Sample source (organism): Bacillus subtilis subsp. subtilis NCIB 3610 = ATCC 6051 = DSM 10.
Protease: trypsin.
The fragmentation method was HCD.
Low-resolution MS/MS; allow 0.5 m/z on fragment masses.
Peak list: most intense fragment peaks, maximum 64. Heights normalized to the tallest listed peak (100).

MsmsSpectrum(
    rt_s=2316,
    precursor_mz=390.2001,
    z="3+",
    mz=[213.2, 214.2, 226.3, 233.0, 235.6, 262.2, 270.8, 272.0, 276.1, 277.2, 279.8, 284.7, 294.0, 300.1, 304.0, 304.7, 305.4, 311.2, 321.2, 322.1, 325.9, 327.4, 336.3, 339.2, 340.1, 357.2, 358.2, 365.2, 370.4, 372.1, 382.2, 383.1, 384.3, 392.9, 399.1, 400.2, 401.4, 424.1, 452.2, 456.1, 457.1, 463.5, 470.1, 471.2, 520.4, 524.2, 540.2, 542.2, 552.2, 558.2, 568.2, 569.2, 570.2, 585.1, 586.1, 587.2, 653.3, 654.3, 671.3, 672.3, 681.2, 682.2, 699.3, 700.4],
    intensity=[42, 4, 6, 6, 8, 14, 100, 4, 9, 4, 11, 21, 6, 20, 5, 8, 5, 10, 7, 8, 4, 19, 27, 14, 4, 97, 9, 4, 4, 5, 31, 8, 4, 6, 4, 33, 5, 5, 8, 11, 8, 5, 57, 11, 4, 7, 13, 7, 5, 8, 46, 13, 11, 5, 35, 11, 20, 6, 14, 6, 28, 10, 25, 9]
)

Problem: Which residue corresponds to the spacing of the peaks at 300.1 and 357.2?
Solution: Measured gap 57.1 versus residue mass 57.0: a match to glycine (G).

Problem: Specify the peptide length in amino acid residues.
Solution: 10 amino acid residues.

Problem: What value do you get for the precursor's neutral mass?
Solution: (m/z − 1.00728) × 3 = 1167.578 Da.

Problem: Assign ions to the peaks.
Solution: 213.2 [y2], 300.1 [y3], 357.2 [y4], 470.1 [y5], 235.6 [y5^2], 520.4 [y9^2], 400.2 [b3], 586.1 [b4], 699.3 [b5], 339.2 [y4-H2O], 382.2 [b3-H2O], 358.2 [y4 isotope], 383.1 [b3-H2O isotope], 401.4 [b3 isotope], 471.2 [y5 isotope], 587.2 [b4 isotope], 700.4 [b5 isotope]

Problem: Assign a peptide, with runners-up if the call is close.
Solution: ENRWILGSGH
Confidence in the match: 0.99

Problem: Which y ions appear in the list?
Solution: y2, y3, y4, y5 and y9.

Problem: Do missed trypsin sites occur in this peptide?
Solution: The enzyme failed to cut after R3, giving a count of 1.